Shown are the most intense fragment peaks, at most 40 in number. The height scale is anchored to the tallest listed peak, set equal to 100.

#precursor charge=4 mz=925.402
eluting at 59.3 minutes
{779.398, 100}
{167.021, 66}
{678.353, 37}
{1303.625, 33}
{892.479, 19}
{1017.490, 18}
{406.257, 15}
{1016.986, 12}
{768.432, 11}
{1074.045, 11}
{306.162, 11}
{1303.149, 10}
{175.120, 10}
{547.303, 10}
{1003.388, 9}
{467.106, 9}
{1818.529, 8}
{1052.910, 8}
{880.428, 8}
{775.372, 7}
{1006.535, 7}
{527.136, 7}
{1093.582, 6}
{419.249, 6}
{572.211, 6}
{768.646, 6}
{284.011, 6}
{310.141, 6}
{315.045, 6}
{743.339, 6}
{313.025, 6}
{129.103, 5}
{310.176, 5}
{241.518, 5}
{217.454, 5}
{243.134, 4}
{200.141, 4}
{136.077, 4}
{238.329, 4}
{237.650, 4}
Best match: (ac)-VPLMRC(cam)GGC(cam)C(cam)NDEGLEC(cam)VPTEESNITMQIMR
How sure: very likely
PTMs: acetylation on the N-terminus, carbamidomethylation on C6, carbamidomethylation on C9, carbamidomethylation on C10 and carbamidomethylation on C17
Calculated mass: 3697.5795 Da
Intensity explained: 47%
Bonds covered: 9 of 30
Source protein: Vascular endothelial growth factor A, long form (VEGFA, P15692)
Position in protein: 258-288
Taxon: Homo sapiens
Measured neutral mass: 3697.579 Da
Peak labels:
175.120 y1
243.134 int LE
306.162 y2
419.249 y3
547.303 y4
678.353 y5
775.372 y13²⁺
779.398 y6
892.479 y7
1006.535 y8
1016.986 y17-H2O²⁺
1017.490 y17-NH3²⁺

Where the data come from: The sample originates from Homo sapiens. Fragmentation used: HCD.